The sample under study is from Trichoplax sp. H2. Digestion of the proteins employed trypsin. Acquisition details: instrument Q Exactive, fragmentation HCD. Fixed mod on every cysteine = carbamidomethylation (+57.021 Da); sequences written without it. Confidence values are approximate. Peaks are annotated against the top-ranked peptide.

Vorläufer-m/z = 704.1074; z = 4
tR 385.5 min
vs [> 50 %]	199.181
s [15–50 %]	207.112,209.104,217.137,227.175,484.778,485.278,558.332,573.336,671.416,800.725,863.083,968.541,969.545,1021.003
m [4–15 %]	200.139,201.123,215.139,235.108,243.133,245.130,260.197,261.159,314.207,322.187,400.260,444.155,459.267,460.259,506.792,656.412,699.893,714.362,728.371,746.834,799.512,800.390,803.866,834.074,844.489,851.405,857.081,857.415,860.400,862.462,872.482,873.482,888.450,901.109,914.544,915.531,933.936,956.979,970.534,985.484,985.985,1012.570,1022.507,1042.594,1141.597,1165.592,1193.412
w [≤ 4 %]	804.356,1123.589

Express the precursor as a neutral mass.
From (m/z − 1.00728) × 4 we get 2812.400 Da.

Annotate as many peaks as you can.
459.267 [y4+], 558.332 [y5+], 671.416 [y6+], 799.512 [y7+], 400.260 [y7++], 914.544 [y8+], 1042.594 [y9+], 699.893 [y12++], 888.450 [y15++], 956.979 [y16++], 985.484 [y17++], 1021.003 [y18++], 800.390 [y22+++], 834.074 [y23+++], 863.083 [y24+++], 227.175 [b2+], 314.207 [b3+], 199.181 [a2+], 201.123 [int LS], 215.139 [int LE-CO], 243.133 [int LE], 800.725 [y22+++ iso1], 985.985 [y17++ iso1]

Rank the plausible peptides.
{"LLSTGSDVAGHFDDNLEQDKIVGNLR": "99%"}

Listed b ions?
b2 and b3.

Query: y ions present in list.
y4, y5, y6, y7, y8, y9, y12, y15, y16, y17, y18, y22, y23 and y24.

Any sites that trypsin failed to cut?
Number missed: 1, directly after K20.

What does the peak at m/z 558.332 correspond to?
The signal at m/z 558.332 corresponds to y5+, namely the last 5 residues (VGNLR), charge 1+.